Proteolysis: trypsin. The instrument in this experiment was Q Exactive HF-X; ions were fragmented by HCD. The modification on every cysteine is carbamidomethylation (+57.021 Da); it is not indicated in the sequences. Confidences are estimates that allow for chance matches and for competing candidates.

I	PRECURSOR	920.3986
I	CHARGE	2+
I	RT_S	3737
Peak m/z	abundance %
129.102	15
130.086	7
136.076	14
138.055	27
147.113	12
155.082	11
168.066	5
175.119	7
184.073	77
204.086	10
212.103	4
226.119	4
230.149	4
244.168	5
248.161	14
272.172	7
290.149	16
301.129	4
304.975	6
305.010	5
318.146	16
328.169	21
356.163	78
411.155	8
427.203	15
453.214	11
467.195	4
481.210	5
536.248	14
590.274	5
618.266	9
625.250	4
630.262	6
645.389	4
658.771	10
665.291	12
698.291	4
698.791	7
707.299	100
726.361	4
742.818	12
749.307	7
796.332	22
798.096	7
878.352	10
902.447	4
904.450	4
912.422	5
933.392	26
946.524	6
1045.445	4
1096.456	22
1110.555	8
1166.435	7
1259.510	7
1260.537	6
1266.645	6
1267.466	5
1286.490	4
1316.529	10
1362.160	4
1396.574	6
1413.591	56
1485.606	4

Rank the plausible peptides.
(pyro)-QMLAPGYYHMECQTK (confident, 99%)

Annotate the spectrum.
129.102 y1-H2O+ | 130.086 y1-NH3+ | 136.076 immonium Y | 147.113 y1+ | 155.082 PG internal | 226.119 APG internal | 230.149 y2-H2O+ | 248.161 y2+ | 301.129 YH internal | 318.146 PGY internal | 328.169 a3+ | 356.163 b3+ | 427.203 b4+ | 467.195 y7++ | 481.210 PGYY internal | 536.248 y4+ | 618.266 PGYYH internal | 630.262 y9++ | 658.771 y10++ | 665.291 y5+ | 698.291 y11-H2O++ | 698.791 y11-NH3++ | 707.299 y11++ | 742.818 y12++ | 749.307 PGYYHM internal | 796.332 y6+ | 933.392 y7+ | 1096.456 y8+ | 1259.510 y9+ | 1316.529 y10+ | 1396.574 y11-NH3+ | 1413.591 y11+

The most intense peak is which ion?
m/z 707.299, ion y11++, the last 11 residues (PGYYHMECQTK), charge 2+.

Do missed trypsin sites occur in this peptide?
Missed cleavages: none.